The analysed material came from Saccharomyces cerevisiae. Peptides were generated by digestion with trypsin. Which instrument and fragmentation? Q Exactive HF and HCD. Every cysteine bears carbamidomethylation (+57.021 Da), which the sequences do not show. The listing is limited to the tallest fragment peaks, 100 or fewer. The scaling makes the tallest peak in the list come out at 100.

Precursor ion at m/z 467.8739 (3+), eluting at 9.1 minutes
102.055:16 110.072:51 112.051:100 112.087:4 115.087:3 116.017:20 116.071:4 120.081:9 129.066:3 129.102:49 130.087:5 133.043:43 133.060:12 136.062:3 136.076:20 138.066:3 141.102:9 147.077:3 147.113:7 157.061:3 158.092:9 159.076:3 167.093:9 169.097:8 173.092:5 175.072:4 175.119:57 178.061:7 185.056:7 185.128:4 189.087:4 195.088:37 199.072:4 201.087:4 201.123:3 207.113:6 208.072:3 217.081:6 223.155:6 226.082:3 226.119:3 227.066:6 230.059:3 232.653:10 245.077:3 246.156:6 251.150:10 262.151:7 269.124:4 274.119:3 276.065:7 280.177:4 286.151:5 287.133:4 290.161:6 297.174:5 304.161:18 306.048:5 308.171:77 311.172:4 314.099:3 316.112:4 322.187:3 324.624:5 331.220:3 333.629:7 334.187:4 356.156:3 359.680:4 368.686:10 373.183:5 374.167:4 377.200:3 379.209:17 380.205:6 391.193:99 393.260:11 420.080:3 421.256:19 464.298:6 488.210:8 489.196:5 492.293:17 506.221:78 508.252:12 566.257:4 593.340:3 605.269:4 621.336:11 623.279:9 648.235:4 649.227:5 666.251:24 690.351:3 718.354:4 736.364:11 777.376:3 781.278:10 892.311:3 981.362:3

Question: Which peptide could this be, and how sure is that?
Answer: IGHLAEDCDSER [0.99]

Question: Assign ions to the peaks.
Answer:
175.119: y1 +R
304.161: y2 +E
391.193: y3 +S
506.221: y4 +D
666.251: y5 +C
333.629: y5^2
781.278: y6 +D
981.362: y8 +AE
308.171: b3 +IGH
421.256: b4 +L
492.293: b5 +A
621.336: b6 +E
311.172: b6^2
736.364: b7 +D
368.686: b7^2
158.092: y1-NH3
286.151: y2-H2O
287.133: y2-NH3
373.183: y3-H2O
374.167: y3-NH3
488.210: y4-H2O
489.196: y4-NH3
648.235: y5-H2O
649.227: y5-NH3
324.624: y5-H2O^2
892.311: y7-H2O
290.161: b3-H2O
718.354: b7-H2O
359.680: b7-H2O^2
280.177: a3
393.260: a4
464.298: a5
593.340: a6
167.093: int(GH-CO)
173.092: int(AE-CO)
185.128: int(LA)
189.087: int(SE-CO)
195.088: int(GH)
199.072: int(SE-H2O)
201.087: int(AE)
217.081: int(SE)
223.155: int(HL-CO)
227.066: int(ED-H2O)
245.077: int(ED)
251.150: int(HL)
276.065: int(DC)
316.112: int(AED)
322.187: int(HLA)
379.209: int(GHLA)
102.055: E immonium
110.072: H immonium
112.087: R-NH3 immonium
133.043: C(cam) immonium